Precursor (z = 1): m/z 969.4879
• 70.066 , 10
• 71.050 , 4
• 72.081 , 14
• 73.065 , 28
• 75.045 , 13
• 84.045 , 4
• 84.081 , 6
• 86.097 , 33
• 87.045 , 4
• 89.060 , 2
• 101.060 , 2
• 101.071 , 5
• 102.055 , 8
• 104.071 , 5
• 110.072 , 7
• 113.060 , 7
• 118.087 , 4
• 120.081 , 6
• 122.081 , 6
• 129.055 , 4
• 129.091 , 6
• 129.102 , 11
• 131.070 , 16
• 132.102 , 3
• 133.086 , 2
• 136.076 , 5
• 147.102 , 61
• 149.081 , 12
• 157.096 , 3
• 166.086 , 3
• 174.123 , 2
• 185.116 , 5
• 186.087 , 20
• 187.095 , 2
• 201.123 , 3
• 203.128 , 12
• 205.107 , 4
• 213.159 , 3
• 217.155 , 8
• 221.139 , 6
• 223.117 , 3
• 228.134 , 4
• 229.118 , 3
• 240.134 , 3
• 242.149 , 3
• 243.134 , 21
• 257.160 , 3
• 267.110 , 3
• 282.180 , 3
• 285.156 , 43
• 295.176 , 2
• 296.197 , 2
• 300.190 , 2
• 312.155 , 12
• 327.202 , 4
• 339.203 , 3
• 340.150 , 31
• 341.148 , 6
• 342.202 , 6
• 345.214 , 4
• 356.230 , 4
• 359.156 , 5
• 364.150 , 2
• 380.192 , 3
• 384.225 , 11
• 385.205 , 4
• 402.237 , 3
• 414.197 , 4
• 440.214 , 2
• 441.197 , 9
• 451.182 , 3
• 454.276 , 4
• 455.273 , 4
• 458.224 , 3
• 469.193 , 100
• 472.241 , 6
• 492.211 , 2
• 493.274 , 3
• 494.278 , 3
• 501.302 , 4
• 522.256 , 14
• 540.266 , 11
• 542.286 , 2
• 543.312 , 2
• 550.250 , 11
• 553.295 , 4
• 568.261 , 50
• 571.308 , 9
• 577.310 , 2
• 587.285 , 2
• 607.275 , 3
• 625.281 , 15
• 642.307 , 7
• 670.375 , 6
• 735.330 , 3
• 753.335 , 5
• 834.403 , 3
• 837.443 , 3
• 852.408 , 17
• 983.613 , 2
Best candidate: [Gln->pyro-Glu]-QDLEVGQVV (0.99)
Elemental formula: C42H68N10O16
Mass error: -0.9 ppm
Cleavages seen: 6 of 8
Protein's organism: Homo sapiens
Residues the ladder does not order: Q1-L3
What each peak is:
| m/z | ion |
|---|---|
| 72.081 | imm. V |
| 84.045 | a1 |
| 86.097 | imm. L/I |
| 101.071 | imm. Q |
| 102.055 | imm. E |
| 118.087 | y1 |
| 217.155 | y2 |
| 285.156 | int VGQ |
| 312.155 | a3 |
| 327.202 | y3-H2O |
| 340.150 | b3 |
| 342.202 | int LEV |
| 345.214 | y3 |
| 384.225 | y4-H2O |
| 385.205 | y4-NH3 |
| 402.237 | y4 |
| 414.197 | int EVGQ |
| 441.197 | a4 |
| 451.182 | b4-H2O |
| 469.193 | b4 |
| 501.302 | y5 |
| 540.266 | a5 |
| 550.250 | b5-H2O |
| 568.261 | b5 |
| 607.275 | b6-H2O |
| 625.281 | b6 |
| 735.330 | b7-H2O |
| 753.335 | b7 |
| 834.403 | b8-H2O |
| 852.408 | b8 |

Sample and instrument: The sample was taken from Homo sapiens. Conditions of this sample: strain: HMy2.C1R transfected with HLA-B*40:02; material: B lymphoblastoid cells; extract: HLA class I-bound peptides (W6/32 immunoaffinity, acid elution). These are peptides measured without any protease digest. MS/MS on Q Exactive, fragmentation by HCD.